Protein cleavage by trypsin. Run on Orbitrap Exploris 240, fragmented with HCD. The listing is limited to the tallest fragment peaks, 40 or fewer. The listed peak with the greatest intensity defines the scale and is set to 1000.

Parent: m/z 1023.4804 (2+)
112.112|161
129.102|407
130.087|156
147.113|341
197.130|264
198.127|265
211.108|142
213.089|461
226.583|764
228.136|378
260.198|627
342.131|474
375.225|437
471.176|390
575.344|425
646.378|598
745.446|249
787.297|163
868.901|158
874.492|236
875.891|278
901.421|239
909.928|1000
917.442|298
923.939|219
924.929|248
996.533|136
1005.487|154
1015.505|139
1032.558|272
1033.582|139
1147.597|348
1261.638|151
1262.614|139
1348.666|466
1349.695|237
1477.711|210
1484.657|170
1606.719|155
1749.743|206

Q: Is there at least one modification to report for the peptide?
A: No reportable modification.

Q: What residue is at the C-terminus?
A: Lysine (K)

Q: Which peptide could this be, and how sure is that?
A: LNPDEESNDSAEVASIDIK - 99%

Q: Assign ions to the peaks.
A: 129.102 = y1-H2O | 130.087 = y1-NH3 | 147.113 = y1 | 211.108 = b2-NH3 | 213.089 = PD internal | 228.136 = b2 | 260.198 = y2 | 342.131 = PDE internal | 375.225 = y3 | 471.176 = PDEE internal | 575.344 = y5 | 646.378 = y6 | 745.446 = y7 | 874.492 = y8 | 909.928 = y17^2+ | 1032.558 = y10 | 1147.597 = y11 | 1261.638 = y12 | 1348.666 = y13 | 1477.711 = y14

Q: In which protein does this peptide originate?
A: F24J5.3 (F14K14.16, Q9S7X9), residues 82 to 100.

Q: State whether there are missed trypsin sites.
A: Missed sites: 0.

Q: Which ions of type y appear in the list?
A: y1, y2, y3, y5, y6, y7, y8, y10, y11, y12, y13, y14 and y17.

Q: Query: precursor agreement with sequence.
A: +1.3 ppm, based on a calculated m/z of 1023.4791.